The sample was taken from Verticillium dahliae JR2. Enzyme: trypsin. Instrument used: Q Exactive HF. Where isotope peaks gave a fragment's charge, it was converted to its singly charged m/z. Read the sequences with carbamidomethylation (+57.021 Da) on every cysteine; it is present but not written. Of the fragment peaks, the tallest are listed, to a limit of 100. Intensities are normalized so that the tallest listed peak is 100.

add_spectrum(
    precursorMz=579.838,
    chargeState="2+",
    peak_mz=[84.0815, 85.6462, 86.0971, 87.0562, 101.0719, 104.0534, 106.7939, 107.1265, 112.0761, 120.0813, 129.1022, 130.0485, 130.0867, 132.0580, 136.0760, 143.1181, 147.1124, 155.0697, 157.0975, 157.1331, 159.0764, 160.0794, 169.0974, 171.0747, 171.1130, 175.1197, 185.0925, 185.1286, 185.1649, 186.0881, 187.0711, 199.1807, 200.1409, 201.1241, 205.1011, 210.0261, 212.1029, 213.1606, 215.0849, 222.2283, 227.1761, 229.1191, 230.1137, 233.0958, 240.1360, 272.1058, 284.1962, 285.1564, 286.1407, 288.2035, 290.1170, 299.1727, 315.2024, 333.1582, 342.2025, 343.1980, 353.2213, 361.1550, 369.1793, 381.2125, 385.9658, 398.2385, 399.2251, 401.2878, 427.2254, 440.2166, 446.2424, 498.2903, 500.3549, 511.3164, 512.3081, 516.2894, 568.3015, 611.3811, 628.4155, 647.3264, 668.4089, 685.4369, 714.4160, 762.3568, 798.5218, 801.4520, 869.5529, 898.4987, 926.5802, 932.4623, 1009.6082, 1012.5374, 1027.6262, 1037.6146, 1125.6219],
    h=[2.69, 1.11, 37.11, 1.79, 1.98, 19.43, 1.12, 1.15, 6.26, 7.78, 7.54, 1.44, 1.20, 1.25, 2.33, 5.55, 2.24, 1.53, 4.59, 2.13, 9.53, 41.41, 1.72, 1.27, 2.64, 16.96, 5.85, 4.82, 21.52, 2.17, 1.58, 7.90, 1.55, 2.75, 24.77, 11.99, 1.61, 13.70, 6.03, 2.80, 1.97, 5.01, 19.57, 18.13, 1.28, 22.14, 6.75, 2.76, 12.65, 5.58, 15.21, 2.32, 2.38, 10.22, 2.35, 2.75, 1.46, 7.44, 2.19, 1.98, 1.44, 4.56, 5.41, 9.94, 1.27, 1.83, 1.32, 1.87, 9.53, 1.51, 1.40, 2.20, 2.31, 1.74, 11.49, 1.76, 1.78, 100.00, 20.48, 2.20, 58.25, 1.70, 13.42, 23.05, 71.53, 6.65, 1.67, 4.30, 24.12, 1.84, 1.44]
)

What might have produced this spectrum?
MTGALGQVLIR (99%)

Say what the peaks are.
175.1197,y1
288.2035,y2
401.2878,y3
500.3549,y4
628.4155,y5
685.4369,y6
798.5218,y7
869.5529,y8
926.5802,y9
1027.6262,y10
233.0958,b2
290.1170,b3
361.1550,b4
668.4089,y6-NH3
1009.6082,y10-H2O
215.0849,b2-H2O
272.1058,b3-H2O
205.1011,a2
333.1582,a4
143.1181,LG-CO internal
157.1331,AL-CO internal
159.0764,TG internal
171.1130,LG internal
185.1286,AL internal
185.1649,VL-CO internal
186.0881,GQ internal
199.1807,LI-CO internal
212.1029,TGA-H2O internal
213.1606,VL internal
227.1761,LI internal
230.1137,TGA internal
285.1564,GQV internal
299.1727,LGQ internal
343.1980,TGAL internal
398.2385,LGQV internal
86.0971,imm(L/I)
101.0719,imm(Q)
104.0534,imm(M)

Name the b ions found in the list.
b2, b3 and b4.

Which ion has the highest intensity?
Ion: y6. m/z: 685.4369. Corresponds to the last 6 residues (GQVLIR), charge 1+.